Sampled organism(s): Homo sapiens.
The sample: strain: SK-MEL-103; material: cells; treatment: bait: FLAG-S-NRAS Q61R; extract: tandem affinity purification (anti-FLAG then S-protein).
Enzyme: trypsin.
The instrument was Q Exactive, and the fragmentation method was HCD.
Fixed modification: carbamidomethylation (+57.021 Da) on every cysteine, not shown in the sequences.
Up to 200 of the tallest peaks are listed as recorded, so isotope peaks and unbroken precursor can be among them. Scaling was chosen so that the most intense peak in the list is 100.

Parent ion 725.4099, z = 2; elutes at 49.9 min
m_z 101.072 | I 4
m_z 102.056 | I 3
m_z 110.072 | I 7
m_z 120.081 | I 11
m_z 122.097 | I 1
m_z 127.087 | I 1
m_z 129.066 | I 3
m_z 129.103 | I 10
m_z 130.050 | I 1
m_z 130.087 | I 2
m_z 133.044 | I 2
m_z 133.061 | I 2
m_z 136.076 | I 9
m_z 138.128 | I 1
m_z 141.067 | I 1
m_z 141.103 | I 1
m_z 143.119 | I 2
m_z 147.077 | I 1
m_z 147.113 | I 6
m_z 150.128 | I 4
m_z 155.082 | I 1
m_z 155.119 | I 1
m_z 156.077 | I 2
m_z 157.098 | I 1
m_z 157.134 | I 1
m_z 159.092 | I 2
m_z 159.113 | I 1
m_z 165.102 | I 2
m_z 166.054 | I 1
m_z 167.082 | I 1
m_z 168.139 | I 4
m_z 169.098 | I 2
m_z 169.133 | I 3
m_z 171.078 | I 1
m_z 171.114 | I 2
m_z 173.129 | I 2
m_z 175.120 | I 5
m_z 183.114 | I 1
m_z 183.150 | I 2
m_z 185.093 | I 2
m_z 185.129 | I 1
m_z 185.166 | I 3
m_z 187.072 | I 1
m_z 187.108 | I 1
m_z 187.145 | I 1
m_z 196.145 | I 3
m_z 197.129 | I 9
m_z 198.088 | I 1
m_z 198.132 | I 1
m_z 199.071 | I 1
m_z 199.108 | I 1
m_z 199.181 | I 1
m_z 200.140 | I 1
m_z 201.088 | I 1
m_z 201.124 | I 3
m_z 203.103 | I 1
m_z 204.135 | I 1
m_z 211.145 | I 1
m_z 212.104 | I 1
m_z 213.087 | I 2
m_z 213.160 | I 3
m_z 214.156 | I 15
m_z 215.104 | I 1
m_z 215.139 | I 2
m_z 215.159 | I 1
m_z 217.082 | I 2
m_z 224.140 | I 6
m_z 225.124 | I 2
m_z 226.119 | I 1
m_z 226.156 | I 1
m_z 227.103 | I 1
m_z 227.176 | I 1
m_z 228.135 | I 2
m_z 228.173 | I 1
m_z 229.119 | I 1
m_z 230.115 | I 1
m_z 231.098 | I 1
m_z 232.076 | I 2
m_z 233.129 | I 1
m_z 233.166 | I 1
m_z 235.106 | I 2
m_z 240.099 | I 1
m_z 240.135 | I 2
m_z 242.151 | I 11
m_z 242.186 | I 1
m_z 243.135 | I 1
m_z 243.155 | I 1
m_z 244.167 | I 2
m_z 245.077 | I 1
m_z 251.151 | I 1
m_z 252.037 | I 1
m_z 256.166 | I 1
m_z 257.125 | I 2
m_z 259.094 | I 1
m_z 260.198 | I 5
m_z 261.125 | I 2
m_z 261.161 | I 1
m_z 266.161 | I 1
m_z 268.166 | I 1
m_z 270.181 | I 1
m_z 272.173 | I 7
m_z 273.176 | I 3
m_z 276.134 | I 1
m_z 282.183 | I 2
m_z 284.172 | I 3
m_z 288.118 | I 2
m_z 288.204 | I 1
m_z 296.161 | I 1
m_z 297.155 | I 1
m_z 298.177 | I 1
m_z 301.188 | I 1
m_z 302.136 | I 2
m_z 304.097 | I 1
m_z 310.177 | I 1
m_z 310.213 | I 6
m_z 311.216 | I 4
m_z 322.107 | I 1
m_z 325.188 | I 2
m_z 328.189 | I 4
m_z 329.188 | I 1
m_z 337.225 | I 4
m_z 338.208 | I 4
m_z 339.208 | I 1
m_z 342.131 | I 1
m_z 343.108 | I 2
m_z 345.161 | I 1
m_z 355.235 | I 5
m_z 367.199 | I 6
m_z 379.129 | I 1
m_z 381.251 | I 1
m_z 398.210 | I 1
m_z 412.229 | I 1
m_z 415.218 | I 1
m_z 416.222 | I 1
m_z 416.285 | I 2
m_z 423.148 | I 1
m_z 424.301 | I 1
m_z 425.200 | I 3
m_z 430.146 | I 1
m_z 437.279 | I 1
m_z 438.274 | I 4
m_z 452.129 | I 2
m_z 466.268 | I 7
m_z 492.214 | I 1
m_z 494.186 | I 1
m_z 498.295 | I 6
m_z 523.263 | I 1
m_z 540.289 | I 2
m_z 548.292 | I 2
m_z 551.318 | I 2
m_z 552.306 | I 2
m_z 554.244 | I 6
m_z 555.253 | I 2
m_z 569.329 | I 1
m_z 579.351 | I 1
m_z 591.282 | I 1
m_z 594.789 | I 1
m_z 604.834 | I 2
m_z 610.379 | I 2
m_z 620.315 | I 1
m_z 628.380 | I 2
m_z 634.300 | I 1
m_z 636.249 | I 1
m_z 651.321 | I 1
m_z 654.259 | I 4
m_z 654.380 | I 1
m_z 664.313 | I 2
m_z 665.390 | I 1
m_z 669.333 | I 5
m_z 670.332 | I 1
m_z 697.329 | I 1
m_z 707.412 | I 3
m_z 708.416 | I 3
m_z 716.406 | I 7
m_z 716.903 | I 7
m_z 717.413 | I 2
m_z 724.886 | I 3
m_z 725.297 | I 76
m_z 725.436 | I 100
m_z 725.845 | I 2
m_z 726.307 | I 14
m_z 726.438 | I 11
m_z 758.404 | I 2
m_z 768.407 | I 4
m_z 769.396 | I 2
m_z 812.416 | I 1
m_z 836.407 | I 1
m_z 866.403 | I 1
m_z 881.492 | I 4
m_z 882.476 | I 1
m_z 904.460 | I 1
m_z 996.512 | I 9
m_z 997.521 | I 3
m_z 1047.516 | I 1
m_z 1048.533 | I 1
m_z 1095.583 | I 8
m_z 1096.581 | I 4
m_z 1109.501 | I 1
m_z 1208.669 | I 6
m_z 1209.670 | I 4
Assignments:
147.113 → y1
284.172 → y2
412.229 → y3
540.289 → y4
669.333 → y5
768.407 → y6
881.492 → y7
996.512 → y8
1095.583 → y9
548.292 → y9²⁺
1208.669 → y10
604.834 → y10²⁺
242.151 → b2
355.235 → b3
569.329 → b5
129.103 → y1-H2O
130.087 → y1-NH3
266.161 → y2-H2O
523.263 → y4-NH3
651.321 → y5-H2O
224.140 → b2-H2O
225.124 → b2-NH3
337.225 → b3-H2O
338.208 → b3-NH3
437.279 → b4-NH3
551.318 → b5-H2O
552.306 → b5-NH3
665.390 → b6-NH3
101.072 → a1
214.156 → a2
716.406 → precursor-H2O²⁺
716.903 → precursor-NH3²⁺
328.189 → internal-IVD
102.056 → E immonium
110.072 → H immonium
215.159 → a2 iso1
243.155 → b2 iso1
339.208 → b3-NH3 iso1
670.332 → y5 iso1
997.521 → y8 iso1
1096.581 → y9 iso1
1209.670 → y10 iso1
Possible peptides:
1. QIIVDLVEQQHK	99%
Elemental formula: C64H108N18O20
Calculated mass: 1448.7987 Da
Intensity explained: 25%
Backbone bonds with an ion: 10 of 11
Species: Homo sapiens
Specificity: one end was not made by the enzyme
Residues the ladder does not order: Q1-I2